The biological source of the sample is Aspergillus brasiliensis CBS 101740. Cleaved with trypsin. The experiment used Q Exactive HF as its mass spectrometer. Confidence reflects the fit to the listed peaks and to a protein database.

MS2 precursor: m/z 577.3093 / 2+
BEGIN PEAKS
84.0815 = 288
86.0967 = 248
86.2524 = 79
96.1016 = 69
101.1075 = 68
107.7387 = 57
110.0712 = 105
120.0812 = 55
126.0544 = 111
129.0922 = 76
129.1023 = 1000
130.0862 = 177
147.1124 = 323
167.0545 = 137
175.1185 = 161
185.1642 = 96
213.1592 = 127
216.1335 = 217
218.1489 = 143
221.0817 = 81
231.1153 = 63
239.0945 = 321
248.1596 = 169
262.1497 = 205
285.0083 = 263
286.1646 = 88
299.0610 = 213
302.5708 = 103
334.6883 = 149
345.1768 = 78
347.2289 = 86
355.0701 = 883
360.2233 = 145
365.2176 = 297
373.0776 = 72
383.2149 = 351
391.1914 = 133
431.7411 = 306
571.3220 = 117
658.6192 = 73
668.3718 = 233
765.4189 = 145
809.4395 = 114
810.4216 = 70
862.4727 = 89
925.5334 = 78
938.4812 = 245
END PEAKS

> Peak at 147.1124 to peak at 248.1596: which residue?
Gap 101.0472: threonine (T), residue mass 101.0477.

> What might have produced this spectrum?
SKEFDSIVTK - almost certain, 99%

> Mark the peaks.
{"84.08": "Imm-K-NH3", "86.10": "Imm-L/I", "101.11": "Imm-K", "120.08": "Imm-F", "129.10": "y1-H2O+", "130.09": "y1-NH3+", "147.11": "y1+", "216.13": "b2+", "248.16": "y2+", "345.18": "b3+", "347.23": "y3+", "809.44": "y7+", "938.48": "y8+"}

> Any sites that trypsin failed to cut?
Cleavage did not occur after K2; the total is 1.

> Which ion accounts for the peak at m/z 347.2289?
The peak at m/z 347.2289 is y3+: the last 3 residues (VTK), charge 1+.

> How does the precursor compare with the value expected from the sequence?
The calculated value is m/z 577.3086, and the resulting error is +1.2 ppm.